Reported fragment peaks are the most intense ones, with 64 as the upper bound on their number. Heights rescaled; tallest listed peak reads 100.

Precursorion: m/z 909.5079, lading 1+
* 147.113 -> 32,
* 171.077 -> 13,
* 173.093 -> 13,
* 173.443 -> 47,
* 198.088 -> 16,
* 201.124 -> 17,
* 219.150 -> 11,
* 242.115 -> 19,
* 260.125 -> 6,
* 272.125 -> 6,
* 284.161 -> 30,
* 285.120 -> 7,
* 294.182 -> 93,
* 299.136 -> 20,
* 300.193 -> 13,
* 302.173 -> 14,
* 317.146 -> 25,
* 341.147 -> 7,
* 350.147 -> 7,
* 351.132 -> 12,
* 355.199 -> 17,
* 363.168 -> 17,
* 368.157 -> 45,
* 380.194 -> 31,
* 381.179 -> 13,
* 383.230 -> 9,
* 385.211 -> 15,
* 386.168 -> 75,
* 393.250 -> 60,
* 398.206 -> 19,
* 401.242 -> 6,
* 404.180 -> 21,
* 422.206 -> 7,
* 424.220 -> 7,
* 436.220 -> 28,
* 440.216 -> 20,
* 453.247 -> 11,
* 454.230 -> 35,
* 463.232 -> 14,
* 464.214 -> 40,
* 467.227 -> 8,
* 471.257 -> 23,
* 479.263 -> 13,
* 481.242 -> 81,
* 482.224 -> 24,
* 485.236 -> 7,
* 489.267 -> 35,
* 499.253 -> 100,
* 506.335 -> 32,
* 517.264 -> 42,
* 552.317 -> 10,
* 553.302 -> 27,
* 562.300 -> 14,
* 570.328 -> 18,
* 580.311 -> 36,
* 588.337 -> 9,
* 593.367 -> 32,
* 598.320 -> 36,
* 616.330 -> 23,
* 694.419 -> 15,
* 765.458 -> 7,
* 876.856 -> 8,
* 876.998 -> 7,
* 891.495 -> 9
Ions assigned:
147.113	y1 +K
294.182	y2 +F
393.250	y3 +V
506.335	y4 +L
593.367	y5 +S
694.419	y6 +T
765.458	y7 +A
317.146	b4
404.180	b5 +S
517.264	b6 +L
616.330	b7 +V
299.136	b4-H2O
386.168	b5-H2O
499.253	b6-H2O
598.320	b7-H2O
489.267	a6
588.337	a7
891.495	precursor-H2O
173.093	int(AT)
201.124	int(SL)
242.115	int(SAT-H2O)
260.125	int(SAT)
284.161	int(TSL-H2O)
300.193	int(SLV)
302.173	int(TSL)
401.242	int(TSLV)
Best candidate: GSATSLVFK
Confidence in the match: near certain
Monoisotopic mass: 908.4967 Da
Bonds covered: 7 of 8
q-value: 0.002
Species: Homo sapiens
Order not shown by the fragments: G1-S2

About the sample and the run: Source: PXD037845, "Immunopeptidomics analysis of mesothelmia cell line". Biological source: Homo sapiens. Proteolytic digestion was not part of the sample preparation. The instrument was Orbitrap Fusion.